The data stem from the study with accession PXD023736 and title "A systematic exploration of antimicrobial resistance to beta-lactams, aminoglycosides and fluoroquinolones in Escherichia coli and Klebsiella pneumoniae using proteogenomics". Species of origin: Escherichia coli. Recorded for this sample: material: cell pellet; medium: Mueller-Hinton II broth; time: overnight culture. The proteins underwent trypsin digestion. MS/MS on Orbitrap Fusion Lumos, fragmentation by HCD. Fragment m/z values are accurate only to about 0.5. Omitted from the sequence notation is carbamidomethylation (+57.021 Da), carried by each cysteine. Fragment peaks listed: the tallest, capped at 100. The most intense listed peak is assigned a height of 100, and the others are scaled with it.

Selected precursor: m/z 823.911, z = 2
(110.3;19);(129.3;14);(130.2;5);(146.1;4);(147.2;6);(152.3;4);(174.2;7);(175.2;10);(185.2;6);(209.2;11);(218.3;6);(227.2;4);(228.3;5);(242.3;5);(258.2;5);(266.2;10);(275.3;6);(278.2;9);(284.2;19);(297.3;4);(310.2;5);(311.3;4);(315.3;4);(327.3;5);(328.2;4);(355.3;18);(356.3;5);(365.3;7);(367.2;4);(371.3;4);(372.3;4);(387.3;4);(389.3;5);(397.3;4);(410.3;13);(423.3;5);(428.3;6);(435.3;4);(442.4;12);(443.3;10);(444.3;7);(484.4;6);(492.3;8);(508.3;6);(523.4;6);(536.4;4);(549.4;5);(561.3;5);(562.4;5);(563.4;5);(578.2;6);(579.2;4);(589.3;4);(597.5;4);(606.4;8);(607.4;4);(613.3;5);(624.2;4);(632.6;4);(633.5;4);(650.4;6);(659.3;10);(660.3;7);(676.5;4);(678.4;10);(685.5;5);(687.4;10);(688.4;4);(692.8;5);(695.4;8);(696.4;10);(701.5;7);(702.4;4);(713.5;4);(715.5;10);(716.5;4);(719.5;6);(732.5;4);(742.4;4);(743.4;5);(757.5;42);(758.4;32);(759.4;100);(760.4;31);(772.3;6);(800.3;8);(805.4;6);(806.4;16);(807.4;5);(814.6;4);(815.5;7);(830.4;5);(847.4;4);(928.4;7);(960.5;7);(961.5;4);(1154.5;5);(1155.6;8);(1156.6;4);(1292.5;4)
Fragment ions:
m/z 147.2: y(1) +K
m/z 218.3: y(2) +A
m/z 355.3: y(3) +H
m/z 492.3: y(4) +H
m/z 606.4: y(5) +N
m/z 719.5: y(6) +I
m/z 960.5: y(8) +LQ
m/z 278.2: b(2) +SW[Trp->Kynurenin]
m/z 365.3: b(3) +S
m/z 687.4: b(6) +QGH
m/z 800.3: b(7) +L
m/z 1155.6: b(10) +QIN
m/z 715.5: b(12)²⁺ +HH
m/z 129.3: y(1)-H2O
m/z 589.3: y(5)-NH3
m/z 701.5: y(6)-H2O
m/z 659.3: a(6)
m/z 110.3: Imm-H
m/z 356.3: y(3) M+1
m/z 607.4: y(5) M+1
m/z 688.4: b(6) M+1
m/z 961.5: y(8) M+1
m/z 1156.6: b(10) M+1
Candidates, best first:
  SW[Trp->Kynurenin]SQGHLQINHHAK (highly likely, 90%)
Modifications: oxidation to kynurenine on W2
Explained intensity: 23%
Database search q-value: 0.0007
Residues whose order the peaks leave open: S1-W2, Q4-H6